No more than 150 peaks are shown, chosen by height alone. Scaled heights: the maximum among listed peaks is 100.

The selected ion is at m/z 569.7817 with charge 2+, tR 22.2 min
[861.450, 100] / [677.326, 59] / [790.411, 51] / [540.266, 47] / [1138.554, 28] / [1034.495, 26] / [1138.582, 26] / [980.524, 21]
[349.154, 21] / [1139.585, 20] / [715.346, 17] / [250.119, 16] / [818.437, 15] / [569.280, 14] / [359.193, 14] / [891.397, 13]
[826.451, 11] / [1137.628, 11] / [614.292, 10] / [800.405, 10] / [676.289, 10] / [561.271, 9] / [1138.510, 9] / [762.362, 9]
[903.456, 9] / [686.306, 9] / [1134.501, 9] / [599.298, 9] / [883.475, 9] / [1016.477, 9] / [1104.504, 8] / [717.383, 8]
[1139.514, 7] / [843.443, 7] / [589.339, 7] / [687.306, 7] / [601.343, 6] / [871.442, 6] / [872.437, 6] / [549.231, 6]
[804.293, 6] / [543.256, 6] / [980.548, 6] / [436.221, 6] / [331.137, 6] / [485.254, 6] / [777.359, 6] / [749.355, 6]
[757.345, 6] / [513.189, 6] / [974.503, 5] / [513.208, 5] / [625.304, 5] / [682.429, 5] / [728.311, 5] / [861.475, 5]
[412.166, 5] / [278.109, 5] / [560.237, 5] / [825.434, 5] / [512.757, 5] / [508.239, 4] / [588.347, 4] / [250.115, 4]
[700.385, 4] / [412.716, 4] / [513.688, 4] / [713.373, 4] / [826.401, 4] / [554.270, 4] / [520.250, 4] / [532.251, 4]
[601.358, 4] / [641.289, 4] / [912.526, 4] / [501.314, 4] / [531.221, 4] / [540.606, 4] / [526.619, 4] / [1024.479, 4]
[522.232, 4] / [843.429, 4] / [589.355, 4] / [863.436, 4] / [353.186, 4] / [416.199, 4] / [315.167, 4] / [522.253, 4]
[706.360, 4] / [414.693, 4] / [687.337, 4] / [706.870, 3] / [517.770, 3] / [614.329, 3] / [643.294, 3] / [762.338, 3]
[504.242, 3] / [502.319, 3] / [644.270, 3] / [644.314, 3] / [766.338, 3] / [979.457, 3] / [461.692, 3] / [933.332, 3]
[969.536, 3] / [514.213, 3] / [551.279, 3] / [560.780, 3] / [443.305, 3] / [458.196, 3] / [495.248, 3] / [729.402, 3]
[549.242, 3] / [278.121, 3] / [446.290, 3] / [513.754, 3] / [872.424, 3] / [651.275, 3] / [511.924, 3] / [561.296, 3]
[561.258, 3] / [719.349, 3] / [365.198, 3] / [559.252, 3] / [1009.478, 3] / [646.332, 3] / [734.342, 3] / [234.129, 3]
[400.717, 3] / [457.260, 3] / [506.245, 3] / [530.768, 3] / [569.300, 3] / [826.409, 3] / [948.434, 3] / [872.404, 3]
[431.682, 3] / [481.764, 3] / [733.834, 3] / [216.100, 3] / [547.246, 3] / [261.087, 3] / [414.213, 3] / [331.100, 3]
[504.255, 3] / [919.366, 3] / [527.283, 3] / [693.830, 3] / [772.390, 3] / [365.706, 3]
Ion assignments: 540.27 y4 | 677.33 y5 +H | 790.41 y6 +L | 861.45 y7 +A | 512.76 y8^2 +Y | 278.11 b2 +NY | 349.15 b3 +A | 599.30 b5 +LH | 762.36 b6 +Y | 891.40 b7 +E | 359.19 y3-H2O | 522.25 y4-H2O | 772.39 y6-H2O | 843.44 y7-H2O | 504.24 y8-NH3^2 | 261.09 b2-NH3 | 331.14 b3-H2O | 250.12 a2 | 560.78 precursor-H2O^2 | 561.27 precursor-NH3^2 | 1138.55 precursor | 414.21 internal LHY | 485.25 internal YALH | 531.22 internal HYET | 543.26 internal LHYE
Sequence: NYALHYETK (about even, 50%) / NYAIHYETK (about even, 50%)
Mass alone cannot separate the I and L versions.
Measured neutral mass: 1137.549 Da

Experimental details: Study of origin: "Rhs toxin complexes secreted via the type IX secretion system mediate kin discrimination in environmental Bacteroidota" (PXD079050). Biological source: Chryseobacterium nematophagum. Conditions of this sample: material: culture supernatant (secreted proteins); time: overnight culture; extract: TCA precipitation. The digestion used trypsin. Source instrument: timsTOF HT.